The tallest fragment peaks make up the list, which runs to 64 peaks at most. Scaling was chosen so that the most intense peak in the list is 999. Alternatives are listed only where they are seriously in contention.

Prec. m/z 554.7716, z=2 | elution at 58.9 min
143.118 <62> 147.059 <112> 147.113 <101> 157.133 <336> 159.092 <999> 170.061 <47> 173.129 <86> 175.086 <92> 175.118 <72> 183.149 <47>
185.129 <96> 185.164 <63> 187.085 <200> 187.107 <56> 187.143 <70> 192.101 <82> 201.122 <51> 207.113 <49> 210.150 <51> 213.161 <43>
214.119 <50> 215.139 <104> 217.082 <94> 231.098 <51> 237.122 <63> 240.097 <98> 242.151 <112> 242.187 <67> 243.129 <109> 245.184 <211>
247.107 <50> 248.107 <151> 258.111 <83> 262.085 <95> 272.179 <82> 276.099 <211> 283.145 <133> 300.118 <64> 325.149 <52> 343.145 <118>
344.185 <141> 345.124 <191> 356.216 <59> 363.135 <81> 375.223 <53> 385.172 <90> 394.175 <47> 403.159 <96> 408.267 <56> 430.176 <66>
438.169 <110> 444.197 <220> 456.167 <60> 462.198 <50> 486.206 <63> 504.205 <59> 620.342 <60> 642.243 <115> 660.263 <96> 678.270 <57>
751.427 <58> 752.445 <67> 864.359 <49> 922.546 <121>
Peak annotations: y2 +II at 245.184, b2 +TC[+71.0371] at 276.099, b3 +S at 363.135, b4 +V at 462.198, b6 +SE at 678.270, b7 +W at 864.359, b3-H2O at 345.124, b6-H2O at 660.263, a2 at 248.107, SEW internal at 403.159, imm. W at 159.092
Proposed peptide: TC[+71.0371]SVSEWII (confidence 0.65)

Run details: The sample under study is from Homo sapiens. Conditions of this sample: material: seminal plasma; clinical group: healthy normozoospermic fertile. Protease used: trypsin. Instrument of acquisition: Q Exactive HF.